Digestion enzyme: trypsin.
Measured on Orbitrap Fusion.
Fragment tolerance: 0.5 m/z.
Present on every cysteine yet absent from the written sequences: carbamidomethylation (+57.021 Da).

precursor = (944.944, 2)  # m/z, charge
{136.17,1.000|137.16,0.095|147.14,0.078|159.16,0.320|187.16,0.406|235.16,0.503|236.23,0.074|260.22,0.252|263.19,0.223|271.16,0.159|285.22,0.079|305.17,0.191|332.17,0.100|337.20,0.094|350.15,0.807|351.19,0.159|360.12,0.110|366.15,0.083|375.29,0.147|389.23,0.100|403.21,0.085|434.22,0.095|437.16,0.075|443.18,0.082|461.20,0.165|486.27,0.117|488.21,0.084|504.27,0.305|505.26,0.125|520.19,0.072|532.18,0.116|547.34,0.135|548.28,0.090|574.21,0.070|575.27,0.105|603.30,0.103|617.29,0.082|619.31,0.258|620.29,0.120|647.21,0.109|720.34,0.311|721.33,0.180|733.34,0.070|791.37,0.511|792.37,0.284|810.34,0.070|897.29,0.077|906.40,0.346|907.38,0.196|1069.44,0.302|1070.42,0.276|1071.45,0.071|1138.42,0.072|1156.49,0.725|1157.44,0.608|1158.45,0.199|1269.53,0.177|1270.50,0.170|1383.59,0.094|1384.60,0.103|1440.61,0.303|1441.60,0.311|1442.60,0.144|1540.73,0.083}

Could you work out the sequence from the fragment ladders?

The 2+ precursor at m/z 944.944 corresponds to a neutral mass of 1887.873 Da.

With water plus a proton (19.018) as the starting point, the y ladder from the C-terminus reads:
y1 147.14: +128.12 = K/Q
y2 260.22: +113.08 = L/I
y3 375.29: +115.07 = D
y4 504.27: +128.98 = E
y5 619.31: +115.04 = D
y6 720.34: +101.03 = T
y7 791.37: +71.03 = A
y8 906.40: +115.03 = D
y9 1069.44: +163.04 = Y
y10 1156.49: +87.05 = S
y11 1269.53: +113.04 = L/I
y12 1383.59: +114.06 = N
y13 1440.61: +57.02 = G
Taking the last y ion from MH+ leaves 448.27 = an unread stretch

The b series is read from the N-terminus and starts from a proton (1.007):
b? 187.16: +186.15 = a gap that could be W, or A + D, or E + G, or S + V
b? 350.15: +162.99 = Y
b? 620.29: +270.14 = a gap that could be N + R
b? 733.34: +113.05 = L/I

Between the cleavages of b 350.15 and y 1440.61, by the precursor mass: 99.13 = V

Reading, N- to C-terminus: (186.15 Da)YVGNLSYDATDEDL(K/Q) (unresolved stretches are given as masses). Leu and Ile weigh the same, so both are written L.

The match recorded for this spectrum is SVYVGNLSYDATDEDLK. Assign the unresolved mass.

186.15 = SV (calculated 186.100)
The whole peptide comes to 1887.874 Da, against 1887.873 measured.

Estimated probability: 99%
Explained peaks:
imm(Y): 136.17
y1+: 147.14
a2+: 159.16
b2+: 187.16
y2+: 260.22
b3-H2O+: 332.17
b3+: 350.15
b3+ iso1: 351.19
y3+: 375.29
y4-H2O+: 486.27
b5-H2O+: 488.21
y4+: 504.27
y4+ iso1: 505.26
b6-NH3+: 603.30
y5+: 619.31
b6+: 620.29
y6+: 720.34
y6+ iso1: 721.33
b7+: 733.34
y7+: 791.37
y7+ iso1: 792.37
y8+: 906.40
y8+ iso1: 907.38
y9+: 1069.44
y10-H2O+: 1138.42
y10+: 1156.49
y10+ iso1: 1157.44
y11+: 1269.53
y12+: 1383.59
y13+: 1440.61
y13+ iso1: 1441.60